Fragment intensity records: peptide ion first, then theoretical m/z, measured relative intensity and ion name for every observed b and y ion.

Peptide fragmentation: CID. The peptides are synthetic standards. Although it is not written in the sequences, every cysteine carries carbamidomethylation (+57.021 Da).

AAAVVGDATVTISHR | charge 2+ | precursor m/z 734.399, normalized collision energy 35
214.119   5 b3 / 312.178   7 y2 / 313.187   23 b4 / 399.210   35 y3 / 407.233   1 y7^2+ / 412.255   15 b5 / 469.277   5 b6 / 500.265   5 y9^2+ /
512.294   15 y4 / 528.775   10 y10^2+ / 578.309   20 y11^2+ / 584.304   12 b7 / 613.342   58 y5 / 627.844   28 y12^2+ / 647.344   5 b14^2+ / 655.341   9 b8 /
663.362   17 y13^2+ / 712.410   37 y6 / 756.389   6 b9 / 813.458   32 y7 / 855.457   6 b10 / 884.495   35 y8 / 956.505   4 b11 / 999.522   23 y9 /
1056.543   100 y10 / 1155.612   47 y11 / 1156.621   27 b13 / 1254.680   4 y12 / 1293.680   6 b14 / 1325.717   1 y13

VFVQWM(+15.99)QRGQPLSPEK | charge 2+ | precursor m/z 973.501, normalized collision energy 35
346.213   3 b3 / 373.208   40 y3 / 460.240   31 y4 / 474.271   3 b4 / 570.312   2 y10^2+ / 573.324   1 y5 / 574.787   3 b9^2+ / 638.816   2 b10^2+ /
660.350   5 b5 / 670.377   85 y6 / 687.343   2 b11^2+ / 736.869   6 y12^2+ / 743.885   4 b12^2+ / 798.436   3 y7 / 800.899   9 y13^2+ / 807.386   2 b6 /
835.927   4 b14^2+ / 850.433   12 y14^2+ / 855.457   21 y8 / 900.448   15 b15^2+ / 923.967   11 y15^2+ / 935.444   7 b7 / 1011.558   7 y9 / 1091.546   9 b8 /
1139.617   6 y10 / 1148.567   6 b9 / 1276.625   100 b10 / 1286.652   8 y11 / 1373.678   1 b11 / 1472.731   5 y12 / 1486.762   32 b12 / 1573.794   59 b13 /
1600.790   3 y13 / 1670.847   1 b14 / 1799.890   4 b15

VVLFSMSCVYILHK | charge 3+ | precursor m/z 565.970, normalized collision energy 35
199.132   28 y3^2+ / 199.144   28 b2 / 255.674   1 y4^2+ / 284.172   1 y2 / 312.228   9 b3 / 337.205   1 y5^2+ / 397.256   1 y3 / 459.297   4 b4 /
466.755   1 y7^2+ / 510.271   4 y8^2+ / 510.340   4 y4 / 546.329   4 b5 / 575.791   5 y9^2+ / 619.307   37 y10^2+ / 673.403   19 y5 / 677.369   1 b6 /
692.841   100 y11^2+ / 764.401   1 b7 / 772.472   1 y6 / 924.432   1 b8 / 932.502   1 y7 / 1019.534   1 y8 / 1023.500   1 b9 / 1150.575   1 y9 /
1186.563   1 b10 / 1237.607   1 y10 / 1299.648   1 b11

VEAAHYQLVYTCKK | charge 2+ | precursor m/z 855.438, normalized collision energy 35
275.208   3 y2 / 300.155   4 b3 / 371.193   2 b4 / 400.190   1 b7^2+ / 435.238   11 y3 / 456.255   1 y7^2+ / 456.732   1 b8^2+ / 506.267   2 b9^2+ /
508.251   24 b5 / 520.284   1 y8^2+ / 536.286   25 y4 / 587.798   2 b10^2+ / 601.816   3 y9^2+ / 638.322   1 b11^2+ / 670.345   57 y10^2+ / 671.315   44 b6 /
699.349   62 y5 / 705.864   31 y11^2+ / 718.337   2 b12^2+ / 741.382   100 y12^2+ / 782.385   7 b13^2+ / 798.418   33 y6 / 799.373   37 b7 / 805.903   13 y13^2+ /
911.502   30 y7 / 912.457   50 b8 / 1011.526   72 b9 / 1039.560   43 y8 / 1174.589   35 b10 / 1202.624   74 y9 / 1275.637   10 b11 / 1339.683   26 y10 /
1410.720   4 y11 / 1435.667   7 b12 / 1481.757   3 y12 / 1563.762   7 b13 / 1610.800   1 y13

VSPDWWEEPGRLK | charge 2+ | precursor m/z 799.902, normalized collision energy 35
260.197   1 y2 / 284.160   1 b3 / 399.187   4 b4 / 416.298   2 y3 / 473.319   1 y4 / 507.772   1 y8^2+ / 570.372   39 y5 / 585.267   5 b5 /
600.812   30 y9^2+ / 658.325   2 y10^2+ / 670.307   1 b11^2+ / 699.415   16 y6 / 706.852   100 y11^2+ / 726.849   2 b12^2+ / 750.367   15 y12^2+ / 771.346   5 b6 /
828.457   15 y7 / 900.389   5 b7 / 1014.537   18 y8 / 1029.431   7 b8 / 1126.484   1 b9 / 1183.505   1 b10 / 1200.616   9 y9 / 1315.643   1 y10 /
1339.607   2 b11 / 1412.696   3 y11 / 1452.691   2 b12 / 1499.728   1 y12

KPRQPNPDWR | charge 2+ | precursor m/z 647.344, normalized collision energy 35
226.155   1 b2 / 304.187   1 b5^2+ / 344.164   4 y5^2+ / 361.198   88 y2 / 361.209   88 b6^2+ / 382.256   2 b3 / 467.249   1 b8^2+ / 476.225   1 y3 /
510.315   1 b4 / 534.770   7 y8^2+ / 560.288   1 b9^2+ / 573.278   1 y4 / 583.297   4 y9^2+ / 607.367   2 b5 / 687.321   1 y5 / 721.410   2 b6 /
784.374   2 y6 / 818.463   1 b7 / 912.432   2 y7 / 933.490   100 b8 / 1068.533   1 y8 / 1119.569   1 b9 / 1165.586   1 y9

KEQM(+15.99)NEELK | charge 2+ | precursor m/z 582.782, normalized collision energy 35
260.197   43 y2 / 390.184   23 y6^2+ / 454.213   4 y7^2+ / 509.729   23 b8^2+ / 518.282   20 y4 / 632.325   11 y5 / 776.324   30 b6 / 779.360   4 y6 /
905.367   100 b7 / 907.419   25 y7 / 1018.451   64 b8 / 1036.462   90 y8

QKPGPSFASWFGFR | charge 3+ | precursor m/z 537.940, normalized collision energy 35
175.119   1 y1 / 190.108   1 y3^2+ / 206.121   1 b4^2+ / 257.161   1 b2 / 263.642   3 y4^2+ / 298.164   1 b6^2+ / 322.187   3 y2 / 354.214   1 b3 /
356.682   7 y5^2+ / 371.698   2 b7^2+ / 379.209   28 y3 / 400.198   6 y6^2+ / 407.216   9 b8^2+ / 411.235   1 b4 / 435.716   3 y7^2+ / 450.732   6 b9^2+ /
508.288   1 b5 / 509.251   4 y8^2+ / 526.277   100 y4 / 543.772   1 b10^2+ / 595.320   2 b6 / 601.293   1 y10^2+ / 617.306   7 b11^2+ / 629.804   1 y11^2+ /
645.817   2 b12^2+ / 678.330   25 y12^2+ / 712.357   15 y5 / 719.351   2 b13^2+ / 742.378   3 y13^2+ / 742.388   3 b7 / 799.389   21 y6 / 813.425   4 b8 /
870.426   5 y7 / 900.457   2 b9 / 1017.494   1 y8 / 1086.537   1 b10 / 1104.526   1 y9 / 1201.579   1 y10 / 1355.653   1 y12

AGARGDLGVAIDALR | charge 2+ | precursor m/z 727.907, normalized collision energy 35
288.203   3 y2 / 321.172   1 b7^2+ / 356.204   5 b4 / 359.240   55 y3 / 379.232   1 y7^2+ / 399.217   2 b9^2+ / 413.226   2 b5 / 434.735   4 b10^2+ /
464.285   1 y9^2+ / 474.267   8 y4 / 491.277   2 b11^2+ / 528.253   54 b6 / 548.791   5 b12^2+ / 550.309   2 y11^2+ / 584.309   3 b13^2+ / 587.351   8 y5 /
628.359   12 y12^2+ / 641.337   8 b7 / 658.388   19 y6 / 663.878   5 y13^2+ / 692.389   5 y14^2+ / 698.358   8 b8 / 757.457   6 y7 / 797.426   18 b9 /
814.478   27 y8 / 868.464   15 b10 / 927.562   70 y9 / 981.548   10 b11 / 1042.589   5 y10 / 1096.575   100 b12 / 1099.611   23 y11 / 1167.612   10 b13 /
1255.712   1 y12 / 1280.696   17 b14 / 1326.749   1 y13

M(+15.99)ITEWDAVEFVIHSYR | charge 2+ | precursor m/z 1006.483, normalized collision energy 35
338.182   4 y2 / 362.174   3 b3 / 425.214   26 y3 / 491.217   8 b4 / 562.273   66 y4 / 575.306   3 y9^2+ / 610.825   3 y10^2+ / 675.357   71 y5 /
677.296   9 b5 / 761.378   10 y12^2+ / 774.426   45 y6 / 792.323   10 b6 / 794.379   5 b13^2+ / 837.895   3 b14^2+ / 863.360   100 b7 / 876.423   48 y14^2+ /
919.427   4 b15^2+ / 921.494   63 y7 / 932.965   10 y15^2+ / 962.429   29 b8 / 1050.537   80 y8 / 1091.471   11 b9 / 1149.605   38 y9 / 1220.642   54 y10 /
1238.540   11 b10 / 1335.669   45 y11 / 1337.608   25 b11 / 1450.692   12 b12 / 1521.749   28 y12 / 1587.751   16 b13 / 1650.791   12 y13 / 1674.783   3 b14 /
1751.839   12 y14 / 1837.847   5 b15 / 1864.923   1 y15

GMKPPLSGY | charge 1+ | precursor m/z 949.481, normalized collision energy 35
317.164   1 b3 / 326.135   1 y3 / 414.217   1 b4 / 439.219   1 y4 / 511.270   1 b5 / 536.271   4 y5 / 624.354   3 b6 / 633.324   100 y6 /
711.386   9 b7 / 761.419   9 y7 / 768.407   4 b8 / 892.460   1 y8

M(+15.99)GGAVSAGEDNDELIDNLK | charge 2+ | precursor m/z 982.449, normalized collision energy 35
333.123   7 b4 / 374.240   6 y3 / 432.191   13 b5 / 489.267   27 y4 / 519.223   4 b6 / 537.277   1 y9^2+ / 590.260   6 b7 / 594.791   1 y10^2+ /
602.351   14 y5 / 647.282   2 b8 / 659.312   1 y11^2+ / 687.823   1 y12^2+ / 715.435   13 y6 / 723.341   1 y13^2+ / 766.857   4 y14^2+ / 776.324   5 b9 /
816.392   4 y15^2+ / 844.477   13 y7 / 851.910   3 y16^2+ / 880.421   4 y17^2+ / 891.351   8 b10 / 959.504   9 y8 / 1005.394   2 b11 / 1073.547   16 y9 /
1120.421   8 b12 / 1188.574   28 y10 / 1249.464   6 b13 / 1317.617   14 y11 / 1362.548   9 b14 / 1374.638   81 y12 / 1445.675   43 y13 / 1475.632   18 b15 /
1532.708   100 y14 / 1590.659   9 b16 / 1631.776   18 y15 / 1702.813   3 y16 / 1704.702   3 b17 / 1817.786   4 b18